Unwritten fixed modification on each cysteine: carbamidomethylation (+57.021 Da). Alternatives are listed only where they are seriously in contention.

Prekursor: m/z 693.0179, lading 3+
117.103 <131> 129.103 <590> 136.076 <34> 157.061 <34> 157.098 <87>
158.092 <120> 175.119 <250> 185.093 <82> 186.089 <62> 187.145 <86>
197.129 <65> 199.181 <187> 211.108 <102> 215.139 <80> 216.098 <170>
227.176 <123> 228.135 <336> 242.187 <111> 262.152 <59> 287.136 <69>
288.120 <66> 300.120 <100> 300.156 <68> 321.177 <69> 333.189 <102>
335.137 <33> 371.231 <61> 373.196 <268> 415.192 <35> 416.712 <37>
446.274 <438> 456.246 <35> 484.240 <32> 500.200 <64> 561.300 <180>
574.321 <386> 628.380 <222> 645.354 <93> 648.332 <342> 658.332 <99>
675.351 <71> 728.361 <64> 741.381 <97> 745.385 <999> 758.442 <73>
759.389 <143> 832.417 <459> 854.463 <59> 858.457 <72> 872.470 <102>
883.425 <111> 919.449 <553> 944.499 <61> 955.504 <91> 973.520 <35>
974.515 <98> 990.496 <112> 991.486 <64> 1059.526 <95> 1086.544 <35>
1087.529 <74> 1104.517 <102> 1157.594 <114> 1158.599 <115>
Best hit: LKETADTLTNASSPSDLASR
Estimated confidence: almost certain
Other candidates: -
Modifications: none
Calculated monoisotopic mass: 2076.0335 Da
Bonds covered: 14 of 19
Precursor neutral mass: 2076.032 Da
Peak assignments:
int SP-CO 157.098
y1-NH3 158.092
y1 175.119
int SP 185.093
int NA 186.089
int TL-CO 187.145
int TL-H2O 197.129
int TL 215.139
int TN 216.098
b2 242.187
y2 262.152
int TNA 287.136
int TAD 288.120
int PSD 300.120
int DLA 300.156
y3 333.189
b3 371.231
y7 2+ 373.196
y8 2+ 416.712
y4 446.274
int PSDLA 484.240
y5 561.300
y6 648.332
y7-NH3 728.361
b7-H2O 741.381
y7 745.385
b7 759.389
y8 832.417
b8-H2O 854.463
b8 872.470
y9 919.449
b9-H2O 955.504
b9 973.520
b11 1158.599

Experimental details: Origin (species): Neurospora crassa. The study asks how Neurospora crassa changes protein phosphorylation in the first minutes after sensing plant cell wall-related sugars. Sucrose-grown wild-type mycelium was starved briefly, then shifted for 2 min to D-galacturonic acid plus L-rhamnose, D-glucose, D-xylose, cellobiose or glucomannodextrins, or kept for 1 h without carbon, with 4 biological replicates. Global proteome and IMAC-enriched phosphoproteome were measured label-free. The sample: strain: FGSC 2489; genotype: wild type; medium: Vogel's salts, pre-grown on 2% sucrose; treatment: D-galacturonic acid + L-rhamnose; dose: 1 mM each; time: 2 minute. Digested with trypsin. Spectra were acquired on Q Exactive.